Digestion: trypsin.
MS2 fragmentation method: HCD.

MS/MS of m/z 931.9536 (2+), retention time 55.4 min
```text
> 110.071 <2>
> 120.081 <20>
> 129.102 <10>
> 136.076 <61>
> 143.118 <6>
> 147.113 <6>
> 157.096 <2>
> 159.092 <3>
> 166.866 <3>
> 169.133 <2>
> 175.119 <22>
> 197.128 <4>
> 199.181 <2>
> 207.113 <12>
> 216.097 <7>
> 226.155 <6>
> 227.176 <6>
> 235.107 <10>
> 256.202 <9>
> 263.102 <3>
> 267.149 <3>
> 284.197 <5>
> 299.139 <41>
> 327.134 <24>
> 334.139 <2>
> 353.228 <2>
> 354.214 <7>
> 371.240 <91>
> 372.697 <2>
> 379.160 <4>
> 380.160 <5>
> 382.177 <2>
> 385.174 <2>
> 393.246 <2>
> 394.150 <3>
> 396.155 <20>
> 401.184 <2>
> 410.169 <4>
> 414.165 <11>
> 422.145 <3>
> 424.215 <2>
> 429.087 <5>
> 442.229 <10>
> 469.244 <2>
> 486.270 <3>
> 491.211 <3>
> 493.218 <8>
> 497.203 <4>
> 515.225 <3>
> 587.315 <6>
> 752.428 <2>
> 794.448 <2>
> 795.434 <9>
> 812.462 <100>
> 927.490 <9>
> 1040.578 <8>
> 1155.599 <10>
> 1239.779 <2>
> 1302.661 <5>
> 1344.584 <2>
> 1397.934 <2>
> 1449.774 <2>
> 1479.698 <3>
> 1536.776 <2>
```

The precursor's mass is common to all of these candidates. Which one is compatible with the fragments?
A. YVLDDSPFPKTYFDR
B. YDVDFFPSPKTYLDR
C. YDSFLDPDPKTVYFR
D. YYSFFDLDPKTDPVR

Choice D (YYSFFDLDPKTDPVR). A count of matched b and y ions gives 1 for A, 2 for B, 1 for C and 12 for D.

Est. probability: 99%
Labelled peaks: imm(F) 120.081, imm(Y) 136.076, internal PV-CO 169.133, y1 175.119, internal PV 197.128, internal SF-CO 207.113, internal PK 226.155, internal SF 235.107, internal FD 263.102, a2 299.139, b2 327.134, y3-H2O 353.228, y3-NH3 354.214, y3 371.240, internal SFF 382.177, b3-H2O 396.155, internal FFD 410.169, b3 414.165, internal DPKT 442.229, y4-NH3 469.244, y4 486.270, internal FDLD 491.211, internal SFFD 497.203, y5 587.315, y7-H2O 794.448, y7-NH3 795.434, y7 812.462, y8 927.490, y9 1040.578, y10 1155.599, y11 1302.661, y13 1536.776